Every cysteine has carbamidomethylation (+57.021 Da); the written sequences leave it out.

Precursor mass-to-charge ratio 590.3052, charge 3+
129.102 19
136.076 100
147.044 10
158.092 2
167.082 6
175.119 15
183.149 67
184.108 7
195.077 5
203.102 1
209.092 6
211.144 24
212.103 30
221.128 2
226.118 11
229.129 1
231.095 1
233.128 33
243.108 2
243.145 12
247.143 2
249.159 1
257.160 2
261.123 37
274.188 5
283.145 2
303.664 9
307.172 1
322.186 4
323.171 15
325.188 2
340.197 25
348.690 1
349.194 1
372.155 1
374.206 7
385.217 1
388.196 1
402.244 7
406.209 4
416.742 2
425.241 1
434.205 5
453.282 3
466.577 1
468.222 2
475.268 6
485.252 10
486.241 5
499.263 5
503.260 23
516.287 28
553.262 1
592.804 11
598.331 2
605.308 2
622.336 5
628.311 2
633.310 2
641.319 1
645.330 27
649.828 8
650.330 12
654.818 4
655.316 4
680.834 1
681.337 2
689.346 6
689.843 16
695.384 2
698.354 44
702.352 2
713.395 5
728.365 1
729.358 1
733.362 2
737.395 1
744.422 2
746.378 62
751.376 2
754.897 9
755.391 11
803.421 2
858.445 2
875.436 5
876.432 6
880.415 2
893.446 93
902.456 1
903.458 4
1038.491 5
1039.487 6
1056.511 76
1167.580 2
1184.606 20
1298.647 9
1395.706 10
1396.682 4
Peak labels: y1 175.119; y2 274.188; y3 402.244; y4 516.287; y5 645.330; y5++ 323.171; y6 746.378; y7 893.446; y8 1056.511; y9 1184.606; y9++ 592.804; y10 1298.647; y10++ 649.828; y11 1395.706; y11++ 698.354; y12++ 754.897; y13++ 803.421; b2 261.123; b3 374.206; b6 713.395; y1-NH3 158.092; y2-NH3 257.160; y3-NH3 385.217; y4-NH3 499.263; y5-NH3 628.311; y6-H2O 728.365; y6-NH3 729.358; y7-H2O 875.436; y8-H2O 1038.491; y8-NH3 1039.487; y9-NH3 1167.580; y10-NH3++ 641.319; y11-H2O++ 689.346; y11-NH3++ 689.843; b6-H2O 695.384; b6-NH3++ 348.690; b7-H2O 858.445; b8-H2O++ 503.260; a2 233.128; internal PL-CO 183.149; internal PN-CO 184.108; internal PL 211.144; internal PN 212.103; internal NQ 243.108; internal NK 243.145; internal LPN 325.188; internal PNK 340.197; internal NKY 406.209; internal LPNK 453.282; internal PNKYF 650.330; internal PNKYFT 751.376; imm Y 136.076
Call: YPLPNKYFTENQVR
Conf.: 99%
Theoretical neutral mass: 1767.8944 Da
Precursor error: -0.4 ppm
Intensity explained: 84%
Bond coverage: 13 of 13
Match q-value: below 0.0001
From protein: Acetate kinase (ackA, Q8DS57)
Residues: 161-174
Residues whose order the peaks leave open: none

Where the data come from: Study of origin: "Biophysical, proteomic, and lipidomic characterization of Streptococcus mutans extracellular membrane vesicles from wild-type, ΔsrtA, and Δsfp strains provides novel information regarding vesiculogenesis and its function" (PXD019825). The sample was sourced from Streptococcus mutans serotype C. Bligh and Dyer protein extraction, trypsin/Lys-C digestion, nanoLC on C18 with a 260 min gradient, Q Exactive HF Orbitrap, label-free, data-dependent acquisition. The sample: material: cytoplasmic membrane; medium: Terleckyj defined medium; genotype: wild type. Cleaved with trypsin. Spectrometer: Q Exactive HF.